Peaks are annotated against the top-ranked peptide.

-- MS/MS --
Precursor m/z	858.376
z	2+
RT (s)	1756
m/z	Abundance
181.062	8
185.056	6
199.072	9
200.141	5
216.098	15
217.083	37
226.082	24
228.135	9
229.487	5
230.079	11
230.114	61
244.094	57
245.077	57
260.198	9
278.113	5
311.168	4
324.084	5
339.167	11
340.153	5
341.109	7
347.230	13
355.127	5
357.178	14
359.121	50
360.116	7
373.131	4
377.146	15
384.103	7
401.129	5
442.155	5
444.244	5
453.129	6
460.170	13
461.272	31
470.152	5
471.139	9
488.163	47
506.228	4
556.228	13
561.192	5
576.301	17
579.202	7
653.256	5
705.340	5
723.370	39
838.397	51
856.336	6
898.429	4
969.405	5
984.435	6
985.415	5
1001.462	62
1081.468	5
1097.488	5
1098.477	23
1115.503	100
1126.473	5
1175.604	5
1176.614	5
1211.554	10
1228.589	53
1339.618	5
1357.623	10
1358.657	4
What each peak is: 260.198 is y2, 347.230 is y3, 461.272 is y4, 576.301 is y5, 723.370 is y6, 838.397 is y7, 1001.462 is y8, 1115.503 is y9, 1228.589 is y10, 1357.623 is y11, 245.077 is b2, 359.121 is b3, 488.163 is b4, 444.244 is y4-17, 984.435 is y8-17, 1097.488 is y9-18, 1098.477 is y9-17, 1211.554 is y10-17, 1339.618 is y11-18, 341.109 is b3-18, 470.152 is b4-18, 471.139 is b4-17, 217.083 is a2, 460.170 is a4, 200.141 is LN-28 internal, 216.098 is EN-28 internal, 226.082 is EN-18 internal, 228.135 is LN internal, 230.079 is DN internal, 244.094 is EN internal, 278.113 is NY internal, 339.167 is NEL-18 internal, 357.178 is NEL internal, 377.146 is FDN internal, 506.228 is LNYD internal
Peptide: DENELNYDFDNSLK
Reliability: 99%
Alternatives: n/a
PTMs: none | Chemical formula: C73H106N18O30 | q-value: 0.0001 | Precursor neutral mass: 1714.737 Da | Residues whose order the peaks leave open: D1-E2, L13-K14

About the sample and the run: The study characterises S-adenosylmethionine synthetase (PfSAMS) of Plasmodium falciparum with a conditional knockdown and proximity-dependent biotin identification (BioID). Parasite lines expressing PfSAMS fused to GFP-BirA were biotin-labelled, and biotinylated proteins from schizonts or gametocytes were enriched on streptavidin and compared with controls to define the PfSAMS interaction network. Sample details: organism: Plasmodium falciparum; strain: NF54; extract: streptavidin pull-down of biotinylated proteins; method: nanoLC-MS/MS Orbitrap Exploris 480 DDA positive mode. The peptides result from digestion with trypsin. Fragmentation was carried out by HCD.